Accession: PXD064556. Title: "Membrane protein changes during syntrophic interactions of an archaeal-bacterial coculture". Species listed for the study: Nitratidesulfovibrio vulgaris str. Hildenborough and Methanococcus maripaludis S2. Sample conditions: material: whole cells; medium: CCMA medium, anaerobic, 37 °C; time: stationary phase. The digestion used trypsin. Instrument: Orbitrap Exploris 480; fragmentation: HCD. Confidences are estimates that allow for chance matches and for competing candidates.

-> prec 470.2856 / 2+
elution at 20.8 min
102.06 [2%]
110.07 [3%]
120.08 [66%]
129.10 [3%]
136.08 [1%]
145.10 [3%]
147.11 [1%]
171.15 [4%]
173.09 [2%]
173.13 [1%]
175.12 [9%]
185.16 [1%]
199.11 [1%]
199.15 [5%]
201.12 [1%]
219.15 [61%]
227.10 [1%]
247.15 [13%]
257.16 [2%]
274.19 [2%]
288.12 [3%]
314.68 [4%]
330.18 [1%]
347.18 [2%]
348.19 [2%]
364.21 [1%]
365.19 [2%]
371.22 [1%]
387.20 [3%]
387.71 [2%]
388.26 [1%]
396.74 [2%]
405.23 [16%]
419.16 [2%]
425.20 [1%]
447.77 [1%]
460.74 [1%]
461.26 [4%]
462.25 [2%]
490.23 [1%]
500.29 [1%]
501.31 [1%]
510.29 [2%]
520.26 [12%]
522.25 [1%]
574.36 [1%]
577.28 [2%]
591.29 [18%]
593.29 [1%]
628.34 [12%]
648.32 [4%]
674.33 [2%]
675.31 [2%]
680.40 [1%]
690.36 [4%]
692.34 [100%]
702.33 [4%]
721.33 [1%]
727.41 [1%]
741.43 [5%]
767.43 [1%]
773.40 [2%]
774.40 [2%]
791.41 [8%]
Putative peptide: VVLPQVER - strong, 90%
Elemental formula: C42H74N12O12
Theoretical neutral mass: 938.5549 Da
Protein: histidine kinase (DVU_0755, Q72E24)
Protein positions: 297-304
Protein's organism: Nitratidesulfovibrio vulgaris
Residues the ladder does not order: P4-E7
Fragment assignments: imm(E) = 102.06; a(2) = 171.15; y(1) = 175.12; b(2) = 199.15; y(5)++ = 314.68; y(6)++ = 371.22; y(5) = 628.34; y(6) = 741.43
Likely co-fragmented peptide: FVTADMVR (2+, m/z 469.74): b(2) = 247.15; y(2) = 274.19; b(3) = 348.19; y(3) = 405.23; y(4) = 520.26; y(5) = 591.29; y(6) = 692.34; y(7) = 791.41